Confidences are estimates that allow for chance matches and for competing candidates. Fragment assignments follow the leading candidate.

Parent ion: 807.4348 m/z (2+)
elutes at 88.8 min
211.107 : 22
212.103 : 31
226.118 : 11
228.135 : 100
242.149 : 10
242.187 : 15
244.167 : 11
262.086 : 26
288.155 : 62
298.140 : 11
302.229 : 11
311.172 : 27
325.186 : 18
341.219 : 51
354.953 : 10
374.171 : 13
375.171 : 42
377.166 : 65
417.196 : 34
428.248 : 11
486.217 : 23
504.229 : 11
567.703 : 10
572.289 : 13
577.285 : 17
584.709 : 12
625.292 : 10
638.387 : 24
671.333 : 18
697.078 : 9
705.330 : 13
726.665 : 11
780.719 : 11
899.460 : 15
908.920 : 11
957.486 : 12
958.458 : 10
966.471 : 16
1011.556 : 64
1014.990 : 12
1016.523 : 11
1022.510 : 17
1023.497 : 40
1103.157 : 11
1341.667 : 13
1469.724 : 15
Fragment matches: 244.167 (y2 +PK); 341.219 (y3 +P); 428.248 (y4 +S); 638.387 (y6 +PL); 1011.556 (y9 +PEF); 288.155 (b2 +SK(+72.02)); 417.196 (b3 +E); 504.229 (b4 +S); 486.217 (b4-H2O); 958.458 (b8-H2O); 374.171 (PEF internal)
Candidate sequences:
1) SK(+72.02)ESVPEFPLSPPK | 0.90
Modified residues: lactylation on K2 | Chemical formula: C74H116N16O24 | Theoretical neutral mass: 1612.8348 Da | Precursor error: +12.5 ppm | Intensity explained: 31% | Cleavages seen: 8 of 13 | Protein: Stathmin (STMN1, P16949) | Location: 28-41 | Order taken from the database: S1-K2, P6-F8, P9-L10, P13-K14

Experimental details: Organism: Homo sapiens. HepG2 cell lysates were digested in solution with trypsin. Peptides were enriched with pan anti-Kla or pan anti-Kac antibody beads in NETN buffer, eluted with 0.1% TFA, and analysed label-free on a Q Exactive HF. Recorded for this sample: strain: HepG2; material: cells; health: hepatoblastoma; genotype: SIRT1 knockout; extract: lysine lactylation peptide enrichment (pan anti-Kla). The proteins were cleaved with trypsin. Spectra were recorded on Q Exactive HF using HCD fragmentation.